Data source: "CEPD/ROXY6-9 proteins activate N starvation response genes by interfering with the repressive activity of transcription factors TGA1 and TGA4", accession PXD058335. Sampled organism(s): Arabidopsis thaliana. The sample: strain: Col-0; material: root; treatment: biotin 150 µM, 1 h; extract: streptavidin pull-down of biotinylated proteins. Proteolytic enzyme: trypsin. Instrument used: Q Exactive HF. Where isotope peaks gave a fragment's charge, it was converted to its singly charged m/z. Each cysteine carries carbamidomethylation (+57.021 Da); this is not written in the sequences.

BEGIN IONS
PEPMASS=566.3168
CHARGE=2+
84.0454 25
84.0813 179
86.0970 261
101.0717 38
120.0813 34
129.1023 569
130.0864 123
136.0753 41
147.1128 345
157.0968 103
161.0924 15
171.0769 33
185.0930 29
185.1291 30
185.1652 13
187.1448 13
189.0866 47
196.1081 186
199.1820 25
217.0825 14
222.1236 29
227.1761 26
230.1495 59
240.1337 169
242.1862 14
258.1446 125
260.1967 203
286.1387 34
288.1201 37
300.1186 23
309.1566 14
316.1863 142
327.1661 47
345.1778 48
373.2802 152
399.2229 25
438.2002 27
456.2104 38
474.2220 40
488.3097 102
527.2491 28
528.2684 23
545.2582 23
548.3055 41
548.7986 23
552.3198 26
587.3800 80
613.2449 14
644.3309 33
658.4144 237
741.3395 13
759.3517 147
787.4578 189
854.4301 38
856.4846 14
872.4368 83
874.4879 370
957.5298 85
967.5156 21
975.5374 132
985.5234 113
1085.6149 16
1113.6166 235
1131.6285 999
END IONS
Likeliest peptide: [+27.9949]-KTSEAVDILK
Estimated confidence: 0.90
Molecular formula: C49H86N12O18
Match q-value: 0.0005
Assignments: {"parent": 1131.6285, "a1": 129.1023, "y8": 874.4879, "y1": 147.1128, "imm L/I": 86.0970, "y6": 658.4144, "y2": 260.1967, "y7": 787.4578, "imm K-NH3": 84.0813, "b2-H2O": 240.1337, "y3": 373.2802, "b7": 759.3517, "y9": 975.5374, "b2": 258.1446, "y1-NH3": 130.0864, "b9": 985.5234, "b1": 157.0968, "y4": 488.3097, "y9-H2O": 957.5298, "b8": 872.4368, "y5": 587.3800, "a2": 230.1495, "b3": 345.1778, "b3-H2O": 327.1661, "internal-TS": 189.0866, "b4": 474.2220, "b8-H2O": 854.4301, "b4-H2O": 456.2104, "internal-SEA": 288.1201, "internal-AVD": 286.1387, "internal-TS-H2O": 171.0769, "b6": 644.3309, "b5-H2O": 527.2491, "internal-IL": 227.1761, "imm E-H2O": 84.0454, "internal-IL-CO": 199.1820, "internal-AVDI": 399.2229, "b5": 545.2582, "b9-H2O": 967.5156, "internal-TS-CO": 161.0924, "y2-H2O": 242.1862, "internal-SE": 217.0825, "y8-H2O": 856.4846, "b7-H2O": 741.3395}